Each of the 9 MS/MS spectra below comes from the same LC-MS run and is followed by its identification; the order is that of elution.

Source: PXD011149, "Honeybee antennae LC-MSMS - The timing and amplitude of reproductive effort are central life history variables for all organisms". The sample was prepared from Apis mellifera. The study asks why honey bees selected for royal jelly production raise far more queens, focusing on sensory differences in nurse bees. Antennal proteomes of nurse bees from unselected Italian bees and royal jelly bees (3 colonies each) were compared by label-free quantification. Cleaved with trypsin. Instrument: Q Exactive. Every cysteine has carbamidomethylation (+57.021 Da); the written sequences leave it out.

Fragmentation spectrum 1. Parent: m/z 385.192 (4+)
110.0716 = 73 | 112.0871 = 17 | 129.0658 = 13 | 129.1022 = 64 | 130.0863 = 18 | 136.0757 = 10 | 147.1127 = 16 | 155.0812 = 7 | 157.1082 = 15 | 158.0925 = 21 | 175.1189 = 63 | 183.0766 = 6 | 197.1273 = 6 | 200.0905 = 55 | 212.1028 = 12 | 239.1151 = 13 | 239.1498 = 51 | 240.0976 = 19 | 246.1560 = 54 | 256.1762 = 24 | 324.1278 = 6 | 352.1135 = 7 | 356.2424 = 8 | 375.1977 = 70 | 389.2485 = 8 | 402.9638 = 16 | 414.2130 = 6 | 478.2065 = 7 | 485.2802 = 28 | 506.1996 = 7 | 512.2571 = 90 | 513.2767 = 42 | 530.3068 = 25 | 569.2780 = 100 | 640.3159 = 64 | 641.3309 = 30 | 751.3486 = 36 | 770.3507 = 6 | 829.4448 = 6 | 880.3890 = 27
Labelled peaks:
175.1189  y(1)
246.1560  y(2)
375.1977  y(3)
512.2571  y(4)
569.2780  y(5)
640.3159  y(6)
256.1762  b(2)
513.2767  b(4)
641.3309  b(5)
157.1082  y(1)-H2O
158.0925  y(1)-NH3
751.3486  y(7)-H2O
880.3890  y(8)-NH3
239.1498  b(2)-NH3
356.2424  a(3)
485.2802  a(4)
129.0658  int(AG)
324.1278  int(GHE)
110.0716  immonium H
112.0871  immonium R-NH3
Shortlist:
1. VRQEQQEAGHEAR 0.99
PTMs: none; Formula: C61H100N24O23; Theoretical neutral mass: 1536.7393 Da; Share of listed intensity explained: 73%; Bond coverage: 9 of 12; Protein match: Uncharacterized protein LOC725148 (725148, A0A7M7H0E8); Measured neutral mass: 1536.739 Da; Order not shown by the fragments: V1-R2, Q3-E4, Q6-E7

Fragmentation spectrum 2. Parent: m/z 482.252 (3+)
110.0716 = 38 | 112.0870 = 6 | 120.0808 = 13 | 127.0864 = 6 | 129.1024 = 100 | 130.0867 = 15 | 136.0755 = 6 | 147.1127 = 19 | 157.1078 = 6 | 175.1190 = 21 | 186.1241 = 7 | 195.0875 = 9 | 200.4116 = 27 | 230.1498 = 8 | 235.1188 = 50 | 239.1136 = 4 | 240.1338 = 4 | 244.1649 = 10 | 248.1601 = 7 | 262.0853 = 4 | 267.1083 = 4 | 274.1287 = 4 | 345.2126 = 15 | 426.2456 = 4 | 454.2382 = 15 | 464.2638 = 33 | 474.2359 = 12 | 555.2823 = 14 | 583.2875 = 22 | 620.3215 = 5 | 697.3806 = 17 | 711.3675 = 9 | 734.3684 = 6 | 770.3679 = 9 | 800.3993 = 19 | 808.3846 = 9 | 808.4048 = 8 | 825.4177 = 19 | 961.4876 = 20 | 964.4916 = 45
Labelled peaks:
147.1127  y(1)
620.3215  y(5)
734.3684  y(6)
454.2382  b(4)
583.2875  b(5)
711.3675  b(6)
825.4177  b(7)
129.1024  y(1)-H2O
130.0867  y(1)-NH3
808.4048  b(7)-NH3
426.2456  a(4)
555.2823  a(5)
112.0870  immonium R-NH3
Shortlist:
1. RPAEEKNDETKK 0.90
PTMs: none; Formula: C59H101N19O23; Theoretical neutral mass: 1443.7318 Da; Share of listed intensity explained: 37%; Bond coverage: 5 of 11; Protein match: Acidic leucine-rich nuclear phosphoprotein 32 family member B (551774, A0A7M7R8Y4); Measured neutral mass: 1443.734 Da; Order not shown by the fragments: R1-E4, D8-K11

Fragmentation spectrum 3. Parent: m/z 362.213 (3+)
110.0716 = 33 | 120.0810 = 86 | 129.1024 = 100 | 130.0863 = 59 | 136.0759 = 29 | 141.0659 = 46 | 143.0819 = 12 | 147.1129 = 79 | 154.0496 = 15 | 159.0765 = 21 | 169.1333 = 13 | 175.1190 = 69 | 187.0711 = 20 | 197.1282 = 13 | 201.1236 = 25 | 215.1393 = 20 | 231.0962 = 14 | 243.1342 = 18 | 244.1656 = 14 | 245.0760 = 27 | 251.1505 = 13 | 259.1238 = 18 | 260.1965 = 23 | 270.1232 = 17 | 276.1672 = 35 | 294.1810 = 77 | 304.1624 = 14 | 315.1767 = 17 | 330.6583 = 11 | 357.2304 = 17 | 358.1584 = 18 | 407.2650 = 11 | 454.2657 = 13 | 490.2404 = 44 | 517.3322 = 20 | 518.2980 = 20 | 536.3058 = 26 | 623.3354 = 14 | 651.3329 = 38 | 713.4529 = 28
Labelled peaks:
147.1129  y(1)
260.1965  y(2)
517.3322  y(4)
713.4529  y(6)
357.2304  y(6)++
243.1342  b(2)
129.1024  y(1)-H2O
130.0863  y(1)-NH3
215.1393  a(2)
454.2657  int(EPVK)
Shortlist:
1. IEEPVKEIK 0.99
PTMs: none; Formula: C49H85N11O16; Theoretical neutral mass: 1083.6176 Da; Share of listed intensity explained: 32%; Bond coverage: 5 of 8; Protein match: Membrane-associated progesterone receptor component 1 (413164, A0A7M7R8M4); Measured neutral mass: 1083.617 Da; Order not shown by the fragments: I1-E2, P4-V5, K6-E7

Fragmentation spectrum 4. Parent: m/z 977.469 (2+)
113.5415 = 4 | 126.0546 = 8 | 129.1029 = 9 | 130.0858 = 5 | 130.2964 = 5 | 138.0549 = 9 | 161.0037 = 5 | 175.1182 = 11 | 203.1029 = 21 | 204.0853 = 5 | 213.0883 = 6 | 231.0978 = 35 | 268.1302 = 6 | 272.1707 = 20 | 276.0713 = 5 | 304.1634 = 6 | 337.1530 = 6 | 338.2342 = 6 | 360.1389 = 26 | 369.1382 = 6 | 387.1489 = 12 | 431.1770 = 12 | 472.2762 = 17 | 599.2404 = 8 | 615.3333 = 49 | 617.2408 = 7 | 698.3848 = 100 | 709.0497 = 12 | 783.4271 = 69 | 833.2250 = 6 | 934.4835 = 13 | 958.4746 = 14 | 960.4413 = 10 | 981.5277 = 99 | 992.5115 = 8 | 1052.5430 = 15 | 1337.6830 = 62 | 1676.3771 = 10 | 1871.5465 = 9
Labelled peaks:
615.3333  y(5)
783.4271  y(7)
981.5277  y(9)
1337.6830  y(13)
231.0978  b(2)
360.1389  b(3)
431.1770  b(4)
617.2408  b(6)
129.1029  y(1)-H2O
130.0858  y(1)-NH3
213.0883  b(2)-H2O
599.2404  b(6)-H2O
203.1029  a(2)
387.1489  int(EAAD)
Shortlist:
1. TEEAADPSTAPTPAPLEEK 0.90
PTMs: none; Formula: C83H132N20O34; Theoretical neutral mass: 1952.9215 Da; Share of listed intensity explained: 57%; Bond coverage: 7 of 18; Protein match: Fibrous sheath CABYR-binding protein-like (LOC113218723, A0A7M7L314); Measured neutral mass: 1952.923 Da; Order not shown by the fragments: T1-E2, A5-D6, P7-A10, P11-T12, P13-A14, P15-K19

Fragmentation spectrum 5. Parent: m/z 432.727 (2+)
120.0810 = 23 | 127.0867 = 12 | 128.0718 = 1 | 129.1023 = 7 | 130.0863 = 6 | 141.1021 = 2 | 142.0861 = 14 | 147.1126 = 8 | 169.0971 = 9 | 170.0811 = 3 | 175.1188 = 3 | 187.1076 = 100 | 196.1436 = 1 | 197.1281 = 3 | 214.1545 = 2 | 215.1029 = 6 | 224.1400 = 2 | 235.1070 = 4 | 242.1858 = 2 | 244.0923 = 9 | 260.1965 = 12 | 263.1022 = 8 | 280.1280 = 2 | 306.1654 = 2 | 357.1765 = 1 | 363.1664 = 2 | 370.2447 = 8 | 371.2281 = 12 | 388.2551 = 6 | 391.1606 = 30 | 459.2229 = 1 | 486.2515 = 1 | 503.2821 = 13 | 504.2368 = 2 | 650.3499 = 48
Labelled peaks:
147.1126  y(1)
260.1965  y(2)
388.2551  y(3)
503.2821  y(4)
650.3499  y(5)
215.1029  b(2)
129.1023  y(1)-H2O
130.0863  y(1)-NH3
242.1858  y(2)-H2O
370.2447  y(3)-H2O
371.2281  y(3)-NH3
486.2515  y(4)-NH3
187.1076  a(2)
235.1070  int(FD-CO)
244.0923  int(DQ)
263.1022  int(FD)
357.1765  int(DQL)
391.1606  int(FDQ)
120.0810  immonium F
Shortlist:
1. DVFDQLK 0.99
PTMs: none; Formula: C39H61N9O13; Theoretical neutral mass: 863.4389 Da; Share of listed intensity explained: 83%; Bond coverage: 5 of 6; Measured neutral mass: 863.439 Da; Order not shown by the fragments: D1-V2

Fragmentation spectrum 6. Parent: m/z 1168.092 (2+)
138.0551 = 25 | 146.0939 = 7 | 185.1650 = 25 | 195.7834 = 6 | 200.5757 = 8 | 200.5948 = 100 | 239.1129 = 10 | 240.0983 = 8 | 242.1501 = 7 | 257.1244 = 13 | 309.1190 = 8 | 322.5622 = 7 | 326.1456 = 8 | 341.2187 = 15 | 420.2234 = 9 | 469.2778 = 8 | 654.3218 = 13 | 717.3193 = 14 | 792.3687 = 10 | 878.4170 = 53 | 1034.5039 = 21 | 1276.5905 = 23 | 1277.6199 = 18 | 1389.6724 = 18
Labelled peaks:
420.2234  y(3)
654.3218  y(5)
878.4170  y(7)
1034.5039  y(9)
1276.5905  y(11)
1389.6724  y(12)
341.2187  b(3)
469.2778  b(4)
185.1650  a(2)
242.1501  int(IQ)
257.1244  int(QQ)
Shortlist:
1. VIQQSINYINQGVSHAYSWK 0.90
PTMs: none; Formula: C106H159N29O31; Theoretical neutral mass: 2334.1757 Da; Share of listed intensity explained: 47%; Bond coverage: 8 of 19; Protein match: Importin-7 (LOC551725, A0A7M7L3C6); Measured neutral mass: 2334.169 Da; Order not shown by the fragments: V1-Q3, S5-Y8, N10-Q11, G12-V13, S14-H15, A16-Y17, S18-K20

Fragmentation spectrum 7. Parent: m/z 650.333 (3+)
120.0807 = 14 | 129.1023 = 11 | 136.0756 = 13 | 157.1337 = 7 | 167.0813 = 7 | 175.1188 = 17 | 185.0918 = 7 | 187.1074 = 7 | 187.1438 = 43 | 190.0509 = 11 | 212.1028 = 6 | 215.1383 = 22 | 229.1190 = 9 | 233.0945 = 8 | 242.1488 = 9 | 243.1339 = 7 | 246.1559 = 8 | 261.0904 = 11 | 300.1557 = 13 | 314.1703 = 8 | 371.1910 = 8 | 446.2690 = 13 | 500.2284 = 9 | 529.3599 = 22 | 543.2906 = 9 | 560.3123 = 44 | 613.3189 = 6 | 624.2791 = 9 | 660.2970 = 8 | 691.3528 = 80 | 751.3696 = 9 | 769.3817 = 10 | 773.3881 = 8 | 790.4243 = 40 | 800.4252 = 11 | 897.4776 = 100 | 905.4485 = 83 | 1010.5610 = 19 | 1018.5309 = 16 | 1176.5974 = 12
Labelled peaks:
175.1188  y(1)
246.1559  y(2)
446.2690  y(4)
560.3123  y(5)
691.3528  y(6)
790.4243  y(7)
905.4485  y(8)
1018.5309  y(9)
1176.5974  y(11)
261.0904  b(2)
660.2970  b(6)
773.3881  b(7)
543.2906  y(5)-NH3
233.0945  a(2)
229.1190  int(ID)
242.1488  int(IQ)
300.1557  int(AID)
Shortlist:
1. EMIQTGISAIDVMNSIAR 0.99
PTMs: none; Formula: C81H141N23O28S2; Theoretical neutral mass: 1947.9758 Da; Share of listed intensity explained: 51%; Bond coverage: 11 of 17; Protein match: Vacuolar proton pump subunit B (551721, A0A7M7RAS0); Measured neutral mass: 1947.977 Da; Order not shown by the fragments: E1-M2, I3-G6, S8-A9, S15-I16

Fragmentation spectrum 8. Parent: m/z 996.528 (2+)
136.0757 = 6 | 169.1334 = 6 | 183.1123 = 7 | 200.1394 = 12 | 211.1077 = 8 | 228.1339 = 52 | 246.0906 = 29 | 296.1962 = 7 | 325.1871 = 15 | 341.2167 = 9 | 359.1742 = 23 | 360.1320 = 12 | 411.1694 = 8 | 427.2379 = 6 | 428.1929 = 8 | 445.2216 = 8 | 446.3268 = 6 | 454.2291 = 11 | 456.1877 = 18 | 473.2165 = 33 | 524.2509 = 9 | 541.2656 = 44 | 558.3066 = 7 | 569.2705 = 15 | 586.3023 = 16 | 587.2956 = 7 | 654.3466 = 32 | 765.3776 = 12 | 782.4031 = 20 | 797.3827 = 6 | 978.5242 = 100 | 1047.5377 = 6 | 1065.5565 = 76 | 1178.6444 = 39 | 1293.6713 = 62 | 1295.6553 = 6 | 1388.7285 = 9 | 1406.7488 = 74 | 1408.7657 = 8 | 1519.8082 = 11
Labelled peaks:
454.2291  y(4)
541.2656  y(5)
654.3466  y(6)
782.4031  y(7)
978.5242  y(9)
1065.5565  y(10)
1178.6444  y(11)
1293.6713  y(12)
1406.7488  y(13)
228.1339  b(2)
359.1742  b(3)
473.2165  b(4)
586.3023  b(5)
765.3776  y(7)-NH3
1047.5377  y(10)-H2O
1388.7285  y(13)-H2O
211.1077  b(2)-NH3
456.1877  b(4)-NH3
569.2705  b(5)-NH3
797.3827  b(7)-NH3
200.1394  a(2)
445.2216  a(4)
558.3066  a(5)
246.0906  int(NM)
325.1871  int(PVQ)
341.2167  int(NIL)
360.1320  int(NMN)
136.0757  immonium Y
Shortlist:
1. LNMNILDLSPVQLSGSYK 0.99
PTMs: none; Formula: C88H146N22O28S; Theoretical neutral mass: 1991.0398 Da; Share of listed intensity explained: 90%; Bond coverage: 12 of 17; Protein match: Apolipophorins (LOC408961, A0A7M7SQ18); Measured neutral mass: 1991.041 Da; Order not shown by the fragments: L1-N2, P10-V11, G15-K18

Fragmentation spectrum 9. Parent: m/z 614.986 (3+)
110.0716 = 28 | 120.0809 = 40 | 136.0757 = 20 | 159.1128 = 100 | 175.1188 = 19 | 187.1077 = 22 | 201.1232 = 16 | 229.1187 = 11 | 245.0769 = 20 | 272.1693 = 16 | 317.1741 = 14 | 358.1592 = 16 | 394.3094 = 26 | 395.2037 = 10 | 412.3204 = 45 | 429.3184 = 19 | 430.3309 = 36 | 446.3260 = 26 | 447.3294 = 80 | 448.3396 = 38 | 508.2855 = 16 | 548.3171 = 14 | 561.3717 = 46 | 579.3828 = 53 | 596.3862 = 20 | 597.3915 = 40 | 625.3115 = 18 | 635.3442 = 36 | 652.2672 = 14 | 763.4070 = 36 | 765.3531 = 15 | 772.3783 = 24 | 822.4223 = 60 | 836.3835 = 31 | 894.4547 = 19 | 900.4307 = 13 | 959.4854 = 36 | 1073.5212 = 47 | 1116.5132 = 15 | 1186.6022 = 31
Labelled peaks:
175.1188  y(1)
395.2037  y(3)
508.2855  y(4)
822.4223  y(6)
959.4854  y(7)
1073.5212  y(8)
1186.6022  y(9)
187.1077  b(2)
159.1128  a(2)
358.1592  int(EDI)
110.0716  immonium H
136.0757  immonium Y
Shortlist:
1. SVEDILLNHWQIYGR 0.99
PTMs: none; Formula: C84H127N23O24; Theoretical neutral mass: 1841.9424 Da; Share of listed intensity explained: 34%; Bond coverage: 8 of 14; Protein match: phosphoglucomutase (alpha-D-glucose-1,6-bisphosphate-dependent) (411897, A0A7M7TF99); Measured neutral mass: 1841.936 Da; Order not shown by the fragments: S1-V2, E3-L6, W10-Q11, Y13-G14